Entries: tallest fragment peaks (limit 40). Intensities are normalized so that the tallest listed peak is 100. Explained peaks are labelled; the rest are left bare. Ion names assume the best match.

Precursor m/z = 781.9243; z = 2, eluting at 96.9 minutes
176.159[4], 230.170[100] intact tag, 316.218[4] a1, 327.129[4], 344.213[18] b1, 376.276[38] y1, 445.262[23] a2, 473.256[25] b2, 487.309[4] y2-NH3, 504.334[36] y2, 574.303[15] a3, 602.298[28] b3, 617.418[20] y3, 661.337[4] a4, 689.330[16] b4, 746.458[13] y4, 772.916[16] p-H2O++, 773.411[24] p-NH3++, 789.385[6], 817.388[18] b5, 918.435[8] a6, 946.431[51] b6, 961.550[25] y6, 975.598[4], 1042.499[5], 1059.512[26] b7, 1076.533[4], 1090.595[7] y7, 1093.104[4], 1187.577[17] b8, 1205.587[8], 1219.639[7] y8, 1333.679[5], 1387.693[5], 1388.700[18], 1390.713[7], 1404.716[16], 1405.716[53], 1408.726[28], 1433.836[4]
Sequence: (tmt)-NEESQEIQK(tmt)
Match confidence: 99%
Other possibilities: none
Modified residues: a TMT 6/10/11-plex tag on the N-terminus and a TMT 6/10/11-plex tag on K9
Molecular formula: C60[13C]8H113N15[15N]2O24
Calculated monoisotopic mass: 1561.8353 Da
Error: -0.8 ppm
From protein: Rho-associated protein kinase 2 (ROCK2, O75116)
Location: 439-447
Measured neutral mass: 1561.834 Da
Order taken from the database: none

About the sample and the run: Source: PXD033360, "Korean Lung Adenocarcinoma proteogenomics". Source species: Homo sapiens. Experimental condition: material: lung tissue; clinical group: never-smoker lung adenocarcinoma without EGFR or ALK alteration; extract: tryptic peptides, high-pH reversed-phase fraction, global proteome; fraction: 10. The digestion used trypsin. The mass spectrometer used was Q Exactive, with HCD as the fragmentation method.